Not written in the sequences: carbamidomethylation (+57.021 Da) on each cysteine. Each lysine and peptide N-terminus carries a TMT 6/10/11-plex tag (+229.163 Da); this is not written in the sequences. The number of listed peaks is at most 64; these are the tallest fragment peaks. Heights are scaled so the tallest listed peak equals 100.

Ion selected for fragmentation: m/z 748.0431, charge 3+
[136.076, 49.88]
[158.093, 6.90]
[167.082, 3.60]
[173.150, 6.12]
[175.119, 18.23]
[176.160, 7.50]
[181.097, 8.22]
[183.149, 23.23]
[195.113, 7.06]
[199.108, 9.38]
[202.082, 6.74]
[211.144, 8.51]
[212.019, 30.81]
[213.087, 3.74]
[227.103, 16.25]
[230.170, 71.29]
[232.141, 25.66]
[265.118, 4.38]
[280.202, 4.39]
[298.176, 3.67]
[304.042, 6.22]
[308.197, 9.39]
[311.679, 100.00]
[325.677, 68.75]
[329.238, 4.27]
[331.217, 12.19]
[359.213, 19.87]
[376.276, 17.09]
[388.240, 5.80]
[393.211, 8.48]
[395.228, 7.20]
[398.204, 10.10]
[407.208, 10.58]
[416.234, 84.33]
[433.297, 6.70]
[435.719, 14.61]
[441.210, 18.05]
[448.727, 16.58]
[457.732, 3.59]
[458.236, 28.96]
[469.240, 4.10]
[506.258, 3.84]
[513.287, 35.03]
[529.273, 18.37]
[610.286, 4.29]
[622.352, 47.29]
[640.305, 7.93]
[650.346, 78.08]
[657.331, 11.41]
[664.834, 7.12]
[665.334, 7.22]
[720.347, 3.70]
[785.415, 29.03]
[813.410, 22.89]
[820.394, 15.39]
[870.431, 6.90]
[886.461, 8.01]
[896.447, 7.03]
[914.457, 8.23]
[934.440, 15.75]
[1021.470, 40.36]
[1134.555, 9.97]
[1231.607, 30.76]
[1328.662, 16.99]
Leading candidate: EGPHYTPPISNYQAPEGR (secure, 99%)
PTMs: only the fixed ones; Elemental formula: C97[13C]4H149N26[15N]O31; Theoretical neutral mass: 2241.1017 Da; Precursor error: +2.6 ppm; Explained intensity: 81%; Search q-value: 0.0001; Observed mass: 2241.107 Da; Stretches of unproven order: none
Identified fragments: {"y1+": 175.12, "y2+": 232.14, "y3++": 181.10, "y4+": 458.24, "y5+": 529.27, "y6+": 657.33, "y7+": 820.39, "y8+": 934.44, "y9+": 1021.47, "y10+": 1134.56, "y11+": 1231.61, "y12+": 1328.66, "y12++": 664.83, "b1+": 359.21, "b2+": 416.23, "b3+": 513.29, "b4+": 650.35, "b4++": 325.68, "b5+": 813.41, "b5++": 407.21, "b6+": 914.46, "b6++": 457.73, "b7++": 506.26, "y1-NH3+": 158.09, "y4-NH3+": 441.21, "y6-NH3+": 640.31, "b5-H2O++": 398.20, "b6-H2O+": 896.45, "b6-H2O++": 448.73, "a1+": 331.22, "a2+": 388.24, "a4+": 622.35, "a5+": 785.42, "a6+": 886.46, "int(PI-CO)": 183.15, "int(PP)": 195.11, "int(TP)": 199.11, "int(SN)": 202.08, "int(PI)": 211.14, "int(PE)": 227.10, "int(YT)": 265.12, "int(PIS)": 298.18, "int(PPI)": 308.20, "int(PPIS)": 395.23, "Y immonium": 136.08, "cleaved tag": 230.17, "y12++ isotope": 665.33}

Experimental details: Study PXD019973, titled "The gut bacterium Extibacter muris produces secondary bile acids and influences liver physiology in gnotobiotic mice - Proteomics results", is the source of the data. The sample under study is from Mus musculus. The sample: material: liver. Enzymatic digestion was performed using trypsin. Instrument | Q Exactive HF.